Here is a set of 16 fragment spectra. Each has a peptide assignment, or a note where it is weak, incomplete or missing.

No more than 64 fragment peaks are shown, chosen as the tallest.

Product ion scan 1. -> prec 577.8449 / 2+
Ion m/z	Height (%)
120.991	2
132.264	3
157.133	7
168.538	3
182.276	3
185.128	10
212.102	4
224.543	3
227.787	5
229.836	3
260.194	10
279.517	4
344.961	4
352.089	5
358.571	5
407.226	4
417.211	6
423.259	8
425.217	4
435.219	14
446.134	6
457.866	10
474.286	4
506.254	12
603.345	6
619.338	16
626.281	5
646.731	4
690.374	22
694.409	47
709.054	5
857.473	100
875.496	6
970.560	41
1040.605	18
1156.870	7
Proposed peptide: ALIYSAIYLK
P(correct): 99%
Bonds covered: 6 of 9
Precursor neutral mass: 1153.675 Da
Fragment matches: a2 at 157.133; b2 at 185.128; y2 at 260.194; y3 at 423.259; internal-IYSA at 435.219; b6 at 619.338; y6 at 694.409; y7 at 857.473; y8 at 970.560

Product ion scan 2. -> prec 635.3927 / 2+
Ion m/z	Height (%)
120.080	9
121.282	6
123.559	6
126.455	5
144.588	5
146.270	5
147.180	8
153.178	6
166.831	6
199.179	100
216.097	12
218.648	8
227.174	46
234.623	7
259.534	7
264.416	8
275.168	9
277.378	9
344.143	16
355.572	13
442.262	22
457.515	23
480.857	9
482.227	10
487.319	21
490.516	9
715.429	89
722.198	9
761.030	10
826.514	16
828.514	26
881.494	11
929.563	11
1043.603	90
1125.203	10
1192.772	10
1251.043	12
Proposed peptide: LLNTLLDLVQK
P(correct): 99%
Bonds covered: 6 of 10
Species: Arabidopsis thaliana
Precursor neutral mass: 1268.771 Da
Fragment matches: a2 at 199.179; internal-NT at 216.097; b2 at 227.174; y2 at 275.168; b4 at 442.262; y4 at 487.319; y6 at 715.429; y7 at 828.514; y8 at 929.563; y9 at 1043.603

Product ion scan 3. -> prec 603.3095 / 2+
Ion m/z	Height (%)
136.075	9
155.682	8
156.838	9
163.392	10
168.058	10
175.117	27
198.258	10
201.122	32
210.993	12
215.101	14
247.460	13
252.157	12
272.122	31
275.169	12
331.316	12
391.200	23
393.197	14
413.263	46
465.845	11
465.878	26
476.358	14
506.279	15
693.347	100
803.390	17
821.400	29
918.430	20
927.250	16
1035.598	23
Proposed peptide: DVGLQSSTAATR
P(correct): 90%
Bonds covered: 5 of 11
Precursor neutral mass: 1204.604 Da
Fragment matches: y1 at 175.117; b2 at 215.101; b3 at 272.122; y7 at 693.347; y8-18 at 803.390; y8 at 821.400

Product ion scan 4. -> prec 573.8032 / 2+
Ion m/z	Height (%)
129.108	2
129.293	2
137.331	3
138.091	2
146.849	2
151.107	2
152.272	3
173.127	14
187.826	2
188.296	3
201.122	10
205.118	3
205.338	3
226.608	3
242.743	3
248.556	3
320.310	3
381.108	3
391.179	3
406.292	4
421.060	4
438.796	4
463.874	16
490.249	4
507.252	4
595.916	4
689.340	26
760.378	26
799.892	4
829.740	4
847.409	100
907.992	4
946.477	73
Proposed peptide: SIVSAAQVDEK
P(correct): 99%
Bonds covered: 6 of 10
Precursor neutral mass: 1145.592 Da
Fragment matches: a2 at 173.127; b2 at 201.122; y3 at 391.179; y4 at 490.249; y6 at 689.340; y7 at 760.378; y8 at 847.409; y9 at 946.477

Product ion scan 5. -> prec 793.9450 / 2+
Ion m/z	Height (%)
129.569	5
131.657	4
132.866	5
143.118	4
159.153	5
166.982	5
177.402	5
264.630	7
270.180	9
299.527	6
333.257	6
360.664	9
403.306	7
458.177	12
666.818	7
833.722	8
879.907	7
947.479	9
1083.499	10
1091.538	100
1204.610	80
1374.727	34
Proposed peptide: VIGIIGSIDQEMLAK
P(correct): 90%
Bonds covered: 5 of 14
Precursor neutral mass: 1585.875 Da
Fragment matches: b3 at 270.180; y8 at 947.479; y10 at 1091.538; y11 at 1204.610; y13 at 1374.727

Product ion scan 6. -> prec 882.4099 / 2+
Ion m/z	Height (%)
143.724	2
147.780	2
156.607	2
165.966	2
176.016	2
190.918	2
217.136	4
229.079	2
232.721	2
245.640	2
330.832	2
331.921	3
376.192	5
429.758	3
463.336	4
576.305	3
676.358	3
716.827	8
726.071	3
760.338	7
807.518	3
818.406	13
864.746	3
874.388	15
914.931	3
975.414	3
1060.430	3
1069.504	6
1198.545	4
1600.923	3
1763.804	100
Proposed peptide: MLSYAENHNQSISGGR
P(correct): 90%
Bonds covered: 7 of 15
Precursor neutral mass: 1762.805 Da
Fragment matches: a2 at 217.136; y4 at 376.192; y6 at 576.305; y13(2+) at 716.827; y14(2+) at 760.338; y8 at 818.406; y10 at 1069.504; y11 at 1198.545; parent at 1763.804

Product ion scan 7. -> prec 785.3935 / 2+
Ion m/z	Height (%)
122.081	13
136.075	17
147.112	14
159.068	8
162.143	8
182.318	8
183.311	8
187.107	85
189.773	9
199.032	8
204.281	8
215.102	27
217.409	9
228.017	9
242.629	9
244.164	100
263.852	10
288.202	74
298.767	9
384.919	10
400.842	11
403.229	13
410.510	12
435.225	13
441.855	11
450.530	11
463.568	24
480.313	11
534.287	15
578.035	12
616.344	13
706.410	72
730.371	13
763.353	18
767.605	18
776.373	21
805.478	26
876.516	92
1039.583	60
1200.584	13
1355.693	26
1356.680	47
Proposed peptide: DVGDGSYAVTYVVPK
P(correct): 99%
Bonds covered: 7 of 14
Precursor neutral mass: 1568.772 Da
Fragment matches: imm(Y) at 136.075; y1 at 147.112; a2 at 187.107; b2 at 215.102; y2 at 244.164; internal-YAVT at 435.225; y6 at 706.410; y7 at 805.478; y8 at 876.516; y9 at 1039.583

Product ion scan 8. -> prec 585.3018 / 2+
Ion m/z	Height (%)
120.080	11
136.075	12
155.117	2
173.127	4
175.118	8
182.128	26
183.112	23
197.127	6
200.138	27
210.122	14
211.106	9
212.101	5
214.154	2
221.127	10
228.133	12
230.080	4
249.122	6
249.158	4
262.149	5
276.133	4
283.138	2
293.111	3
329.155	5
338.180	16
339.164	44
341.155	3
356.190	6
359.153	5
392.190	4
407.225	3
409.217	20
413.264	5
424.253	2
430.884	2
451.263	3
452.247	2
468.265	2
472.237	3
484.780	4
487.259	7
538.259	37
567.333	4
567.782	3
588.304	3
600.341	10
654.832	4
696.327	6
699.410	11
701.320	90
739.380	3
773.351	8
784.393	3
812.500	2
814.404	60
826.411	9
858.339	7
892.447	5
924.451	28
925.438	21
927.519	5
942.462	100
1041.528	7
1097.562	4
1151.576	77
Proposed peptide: QVQLYEFSR
P(correct): 99%
Bonds covered: 8 of 8
Precursor neutral mass: 1168.589 Da
Fragment matches: imm(F) at 120.080; imm(Y) at 136.075; y1 at 175.118; a2 at 200.138; b2-18 at 210.122; b2-17 at 211.106; b2 at 228.133; y2 at 262.149; internal-YE at 293.111; b3-18 at 338.180; b3-17 at 339.164; b3 at 356.190; y3-17 at 392.190; y3 at 409.217; b4-18 at 451.263; b4-17 at 452.247; y4 at 538.259; y5 at 701.320; y6 at 814.404; y7-18 at 924.451; y7-17 at 925.438; y7 at 942.462; y8 at 1041.528

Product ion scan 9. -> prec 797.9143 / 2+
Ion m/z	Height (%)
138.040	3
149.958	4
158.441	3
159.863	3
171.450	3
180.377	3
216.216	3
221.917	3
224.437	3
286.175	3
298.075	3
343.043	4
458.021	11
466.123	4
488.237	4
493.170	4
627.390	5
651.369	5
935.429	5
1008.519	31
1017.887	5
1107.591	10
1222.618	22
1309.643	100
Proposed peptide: TAISDVEVEYIDIK
P(correct): 90%
Bonds covered: 5 of 13
Precursor neutral mass: 1593.814 Da
Fragment matches: b3 at 286.175; b5 at 488.237; y5 at 651.369; y8 at 1008.519; y9 at 1107.591; y10 at 1222.618; y11 at 1309.643

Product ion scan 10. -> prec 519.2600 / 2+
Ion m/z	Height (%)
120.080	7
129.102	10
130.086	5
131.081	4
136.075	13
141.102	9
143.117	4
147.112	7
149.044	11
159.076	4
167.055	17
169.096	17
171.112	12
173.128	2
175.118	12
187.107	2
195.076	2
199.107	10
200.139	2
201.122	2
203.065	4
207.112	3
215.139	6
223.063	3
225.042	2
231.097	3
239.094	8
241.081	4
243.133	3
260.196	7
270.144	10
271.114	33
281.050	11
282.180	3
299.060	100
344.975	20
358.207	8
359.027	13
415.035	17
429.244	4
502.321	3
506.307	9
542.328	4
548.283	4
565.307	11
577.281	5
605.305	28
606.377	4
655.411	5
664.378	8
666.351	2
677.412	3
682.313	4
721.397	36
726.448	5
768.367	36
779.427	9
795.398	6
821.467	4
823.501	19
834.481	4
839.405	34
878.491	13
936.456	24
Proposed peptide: TPAYGMIER
P(correct): 99%
Bonds covered: 6 of 8
Precursor neutral mass: 1036.505 Da
Fragment matches: imm(Y) at 136.075; a2 at 171.112; y1 at 175.118; b2 at 199.107; b3 at 270.144; y4 at 548.283; y5 at 605.305; y6 at 768.367; y7 at 839.405; y8 at 936.456

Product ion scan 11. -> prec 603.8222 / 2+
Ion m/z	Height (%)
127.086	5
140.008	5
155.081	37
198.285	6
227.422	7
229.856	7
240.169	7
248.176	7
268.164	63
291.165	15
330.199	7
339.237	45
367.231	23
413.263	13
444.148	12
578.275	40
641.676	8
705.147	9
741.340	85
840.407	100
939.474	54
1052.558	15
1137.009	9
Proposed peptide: GPLVVYGTEGSK
P(correct): 99%
Bonds covered: 6 of 11
Precursor neutral mass: 1205.630 Da
Fragment matches: a2 at 127.086; b2 at 155.081; a3 at 240.169; b3 at 268.164; y3 at 291.165; a4 at 339.237; b4 at 367.231; y6 at 578.275; y7 at 741.340; y8 at 840.407; y9 at 939.474; y10 at 1052.558

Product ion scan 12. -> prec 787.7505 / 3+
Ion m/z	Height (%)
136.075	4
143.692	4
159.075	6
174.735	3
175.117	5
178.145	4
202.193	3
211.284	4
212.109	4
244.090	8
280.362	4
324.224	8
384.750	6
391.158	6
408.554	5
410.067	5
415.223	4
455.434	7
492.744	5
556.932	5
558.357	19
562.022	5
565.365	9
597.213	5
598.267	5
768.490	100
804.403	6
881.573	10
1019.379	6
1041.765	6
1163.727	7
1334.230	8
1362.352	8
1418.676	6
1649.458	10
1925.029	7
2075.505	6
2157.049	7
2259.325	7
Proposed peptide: DAGFETMTVVQEATLPIILQGK
P(correct): 60%
Precursor neutral mass: 2360.230 Da
Fragment matches: a2 at 159.075; b3 at 244.090; internal-LPI at 324.224; y7(2+) at 384.750; b4 at 391.158; y5 at 558.357; internal-PIILQ at 565.365; y7 at 768.490; y8 at 881.573

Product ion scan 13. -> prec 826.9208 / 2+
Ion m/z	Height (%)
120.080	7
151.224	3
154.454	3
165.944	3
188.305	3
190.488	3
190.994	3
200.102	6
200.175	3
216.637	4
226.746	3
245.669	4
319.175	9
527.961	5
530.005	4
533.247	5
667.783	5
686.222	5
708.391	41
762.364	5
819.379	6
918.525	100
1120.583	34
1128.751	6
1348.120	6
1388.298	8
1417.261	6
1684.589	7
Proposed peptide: AGAFWSDPLPSYLTK
P(correct): 90%
Bonds covered: 4 of 14
Precursor neutral mass: 1651.827 Da
Fragment matches: imm(F) at 120.080; b3 at 200.102; b5 at 533.247; y6 at 708.391; y8 at 918.525; y10 at 1120.583

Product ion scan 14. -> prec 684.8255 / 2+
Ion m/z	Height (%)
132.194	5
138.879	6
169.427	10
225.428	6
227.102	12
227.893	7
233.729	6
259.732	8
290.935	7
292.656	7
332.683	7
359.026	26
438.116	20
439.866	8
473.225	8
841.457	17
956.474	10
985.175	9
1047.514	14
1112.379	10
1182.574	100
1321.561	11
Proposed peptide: DAPEDGLTFTFR
P(correct): 90%
Bonds covered: 3 of 11
Precursor neutral mass: 1367.636 Da
Fragment matches: internal-PE at 227.102; y7 at 841.457; y8 at 956.474; y10 at 1182.574

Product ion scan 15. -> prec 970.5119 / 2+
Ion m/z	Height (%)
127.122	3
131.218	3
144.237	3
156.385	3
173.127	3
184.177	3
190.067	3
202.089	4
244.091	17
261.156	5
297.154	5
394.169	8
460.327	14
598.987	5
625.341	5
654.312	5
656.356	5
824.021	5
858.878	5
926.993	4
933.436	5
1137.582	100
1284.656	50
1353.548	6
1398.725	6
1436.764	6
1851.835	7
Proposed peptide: ENVSLLFPIFENYLNK
P(correct): 90%
Bonds covered: 4 of 15
Precursor neutral mass: 1939.009 Da
Fragment matches: b2 at 244.091; y2 at 261.156; b6 at 656.356; y9 at 1137.582; y10 at 1284.656

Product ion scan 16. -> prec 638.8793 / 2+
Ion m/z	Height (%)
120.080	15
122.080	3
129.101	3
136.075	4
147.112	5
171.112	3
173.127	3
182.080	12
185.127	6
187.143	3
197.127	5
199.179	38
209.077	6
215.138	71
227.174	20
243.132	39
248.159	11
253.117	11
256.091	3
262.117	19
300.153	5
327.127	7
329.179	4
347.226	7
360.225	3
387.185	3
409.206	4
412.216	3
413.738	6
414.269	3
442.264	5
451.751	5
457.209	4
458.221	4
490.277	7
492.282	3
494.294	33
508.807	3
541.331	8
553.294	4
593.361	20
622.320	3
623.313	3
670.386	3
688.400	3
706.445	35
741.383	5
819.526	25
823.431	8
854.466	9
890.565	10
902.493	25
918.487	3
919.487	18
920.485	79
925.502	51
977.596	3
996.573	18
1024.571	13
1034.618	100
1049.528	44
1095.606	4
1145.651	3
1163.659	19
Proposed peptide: LEGSAILVFVTK
P(correct): 99%
Bonds covered: 11 of 11
Precursor neutral mass: 1275.744 Da
Fragment matches: imm(F) at 120.080; y1-18 at 129.101; y1 at 147.112; internal-AI at 185.127; internal-IL-28 at 199.179; a2 at 215.138; internal-IL at 227.174; b2 at 243.132; y2 at 248.159; b3 at 300.153; internal-GSAI at 329.179; y3 at 347.226; internal-LVF at 360.225; b4 at 387.185; b5 at 458.221; y4 at 494.294; y10-18(2+) at 508.807; b6-18 at 553.294; y5 at 593.361; y6 at 706.445; y7 at 819.526; y8 at 890.565; y9 at 977.596; y10 at 1034.618; y11-18 at 1145.651; y11 at 1163.659

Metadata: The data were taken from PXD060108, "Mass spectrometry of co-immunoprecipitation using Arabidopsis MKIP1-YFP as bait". The sample originates from Arabidopsis thaliana. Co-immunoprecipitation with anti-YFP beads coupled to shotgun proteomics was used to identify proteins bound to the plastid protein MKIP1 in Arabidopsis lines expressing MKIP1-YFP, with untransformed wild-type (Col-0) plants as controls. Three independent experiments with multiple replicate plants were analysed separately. Soluble leaf proteins immunoprecipitated with anti-YFP µMACS beads; TCA precipitation, microwave trypsin digestion, optional Phoenix cleanup; nanoAcquity C18 90-min gradient, Q Exactive DDA top12 HCD; MaxQuant. Digestion: trypsin. Tandem mass spectra were obtained on Q Exactive. The peak lists were processed by MaxQuant, which moves fragments of known charge to their 1+ m/z.